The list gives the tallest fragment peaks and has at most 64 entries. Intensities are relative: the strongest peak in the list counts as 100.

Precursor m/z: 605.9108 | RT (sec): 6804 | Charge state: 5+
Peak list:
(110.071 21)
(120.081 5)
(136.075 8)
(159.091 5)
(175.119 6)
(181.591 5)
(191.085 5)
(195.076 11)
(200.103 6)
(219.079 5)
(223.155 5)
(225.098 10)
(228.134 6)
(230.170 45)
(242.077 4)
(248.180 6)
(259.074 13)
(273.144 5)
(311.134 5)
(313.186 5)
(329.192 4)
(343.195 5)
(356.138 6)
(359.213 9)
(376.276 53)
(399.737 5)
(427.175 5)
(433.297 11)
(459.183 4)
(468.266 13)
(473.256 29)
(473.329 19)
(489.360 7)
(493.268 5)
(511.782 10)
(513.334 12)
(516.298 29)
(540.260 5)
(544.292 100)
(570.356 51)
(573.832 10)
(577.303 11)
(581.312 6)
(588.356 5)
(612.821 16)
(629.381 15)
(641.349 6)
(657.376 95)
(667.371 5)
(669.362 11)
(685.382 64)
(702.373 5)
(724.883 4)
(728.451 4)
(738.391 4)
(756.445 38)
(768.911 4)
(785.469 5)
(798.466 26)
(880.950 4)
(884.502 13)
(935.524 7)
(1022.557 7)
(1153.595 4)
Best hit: (tmt)-ENALVQM(ox)ADGSQAQLAMSHLN(deam)GHK(tmt), almost certain, 99%
Modified residues: a TMT 6/10/11-plex tag on the N-terminus, oxidation on M7, deamidation on N21 and a TMT 6/10/11-plex tag on K24
Chemical formula: C121[13C]8H211N35[15N]2O42S2
Theoretical neutral mass: 3024.5163 Da
Matched intensity: 81%
Protein match: Polypyrimidine tract-binding protein 1 (PTBP1, Q29099)
Observed mass: 3024.518 Da
Order not shown by the fragments: M7-Q12, A13-Q14
Fragment annotation:
- 376.276: y1 +K(tmt)
- 513.334: y2 +H
- 570.356: y3 +G
- 685.382: y4 +N(deam)
- 343.195: y4++
- 798.466: y5 +L
- 399.737: y5++
- 935.524: y6 +H
- 468.266: y6++
- 1022.557: y7 +S
- 511.782: y7++
- 1153.595: y8 +M
- 577.303: y8++
- 612.821: y9++ +A
- 669.362: y10++ +L
- 768.911: y12++ +AQ
- 359.213: b1 +(tmt)-E
- 473.256: b2 +N
- 544.292: b3 +A
- 657.376: b4 +L
- 756.445: b5 +V
- 884.502: b6 +Q
- 667.371: y4-H2O
- 724.883: y11-NH3++
- 516.298: a3
- 629.381: a4
- 728.451: a5
- 191.085: int(M(ox)A-CO)
- 200.103: int(QA)
- 219.079: int(M(ox)A)
- 225.098: int(SH)
- 228.134: int(VQ)
- 313.186: int(AQL)
- 356.138: int(MSH)
- 427.175: int(AMSH)
- 110.071: Imm-H
- 230.170: whole tag

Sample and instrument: Organism of origin: Sus scrofa domesticus. Digest: trypsin. Fragmentation was carried out by HCD, with Orbitrap Fusion Lumos as the instrument.